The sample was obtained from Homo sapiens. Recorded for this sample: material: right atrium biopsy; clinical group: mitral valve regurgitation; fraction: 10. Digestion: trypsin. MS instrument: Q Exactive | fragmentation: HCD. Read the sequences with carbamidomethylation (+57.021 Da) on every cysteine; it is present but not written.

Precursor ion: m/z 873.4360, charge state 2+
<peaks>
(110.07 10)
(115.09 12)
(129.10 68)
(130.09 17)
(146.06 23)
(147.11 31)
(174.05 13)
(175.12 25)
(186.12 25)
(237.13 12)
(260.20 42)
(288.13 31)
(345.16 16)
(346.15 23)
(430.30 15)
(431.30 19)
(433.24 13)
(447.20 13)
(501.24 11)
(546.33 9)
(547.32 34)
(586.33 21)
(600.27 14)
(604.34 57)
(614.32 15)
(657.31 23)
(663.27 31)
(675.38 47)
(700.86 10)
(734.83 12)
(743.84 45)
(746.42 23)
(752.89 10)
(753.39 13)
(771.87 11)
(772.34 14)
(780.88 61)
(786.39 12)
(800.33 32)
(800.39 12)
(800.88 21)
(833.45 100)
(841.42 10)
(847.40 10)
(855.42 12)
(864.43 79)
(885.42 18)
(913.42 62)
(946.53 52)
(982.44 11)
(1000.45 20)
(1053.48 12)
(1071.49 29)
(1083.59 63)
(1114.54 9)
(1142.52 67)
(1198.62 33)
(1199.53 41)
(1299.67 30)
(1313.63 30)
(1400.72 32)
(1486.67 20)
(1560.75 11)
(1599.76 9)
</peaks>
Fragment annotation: 110.07 is imm(H) | 129.10 is y1-18 | 130.09 is y1-17 | 147.11 is y1 | 186.12 is b2 | 260.20 is y2 | 288.13 is internal-PW(+3.99) | 345.16 is internal-GPW(+3.99) | 346.15 is b3 | 433.24 is y3-17 | 447.20 is b4 | 547.32 is y4 | 600.27 is b12^2 | 604.34 is y5 | 663.27 is b6 | 675.38 is y6 | 700.86 is y13^2 | 734.83 is b14-18^2 | 743.84 is b14^2 | 746.42 is y7 | 771.87 is y14-18^2 | 772.34 is a7 | 780.88 is y14^2 | 800.33 is b7 | 833.45 is y8 | 864.43 is parent-18^2 | 885.42 is a8 | 913.42 is b8 | 946.53 is y9 | 982.44 is b9-18 | 1000.45 is b9 | 1053.48 is b10-18 | 1071.49 is b10 | 1083.59 is y10 | 1142.52 is b11 | 1198.62 is y11 | 1299.67 is y12 | 1400.72 is y13 | 1486.67 is b14 | 1560.75 is y14 | 1599.76 is b15
Putative IDs:
1) GKCTTDHISAAGPW(+3.99)LK (0.90)
PTMs: oxidation to kynurenine on W14
Precursor mass error: +0.5 ppm
Protein match: Aconitate hydratase, mitochondrial (ACO2, Q99798)
Location: 590-605
Protein's organism: Homo sapiens
Measured neutral mass: 1744.857 Da
Residues the ladder does not order: G1-K2, P13-W14